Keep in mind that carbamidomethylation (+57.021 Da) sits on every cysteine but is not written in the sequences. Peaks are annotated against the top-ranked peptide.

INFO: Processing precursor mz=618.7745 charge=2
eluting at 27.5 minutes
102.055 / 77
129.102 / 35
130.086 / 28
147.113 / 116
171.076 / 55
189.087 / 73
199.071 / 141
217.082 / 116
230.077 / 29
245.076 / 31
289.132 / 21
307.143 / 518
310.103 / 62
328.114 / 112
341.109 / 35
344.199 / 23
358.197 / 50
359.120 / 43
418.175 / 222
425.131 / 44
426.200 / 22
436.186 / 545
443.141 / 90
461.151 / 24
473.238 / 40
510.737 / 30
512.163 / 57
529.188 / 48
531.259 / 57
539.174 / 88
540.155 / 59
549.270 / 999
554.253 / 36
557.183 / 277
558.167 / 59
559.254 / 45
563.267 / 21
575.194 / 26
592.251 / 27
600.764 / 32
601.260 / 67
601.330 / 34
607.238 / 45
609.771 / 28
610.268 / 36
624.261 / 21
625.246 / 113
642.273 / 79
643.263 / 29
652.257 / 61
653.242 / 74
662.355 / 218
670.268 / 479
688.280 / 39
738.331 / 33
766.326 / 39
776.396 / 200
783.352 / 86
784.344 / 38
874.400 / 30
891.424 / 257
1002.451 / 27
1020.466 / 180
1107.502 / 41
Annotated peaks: y1 at 147.113 | y2 at 307.143 | y3 at 436.186 | y4 at 549.270 | y5 at 662.355 | y6 at 776.396 | y7 at 891.424 | y8 at 1020.466 | y8(2+) at 510.737 | y9 at 1107.502 | y9(2+) at 554.253 | b2 at 217.082 | b4 at 461.151 | b5 at 575.194 | b6 at 688.280 | y1-H2O at 129.102 | y1-NH3 at 130.086 | y2-H2O at 289.132 | y3-H2O at 418.175 | y4-H2O at 531.259 | y7-NH3 at 874.400 | y8-H2O at 1002.451 | b2-H2O at 199.071 | b3-H2O at 328.114 | b4-H2O at 443.141 | b5-H2O at 557.183 | b5-NH3 at 558.167 | b6-H2O at 670.268 | b7-H2O at 783.352 | a1 at 102.055 | a2 at 189.087 | precursor-H2O(2+) at 609.771 | DN internal at 230.077 | ED internal at 245.076 | EDN-H2O internal at 341.109 | EDN internal at 359.120 | precursor-H2O(2+) 13C at 610.268
What it could be:
- ESEDNILECK	0.99
Formula: C49H81N13O22S; Monoisotopic mass: 1235.5340 Da; Precursor error: +0.4 ppm; Explained intensity: 80%; Bonds covered: 9 of 9

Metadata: Conditions of this sample: run type: standard. Fragmentation was done with HCD. No biological sample was used; the peptides were synthesised.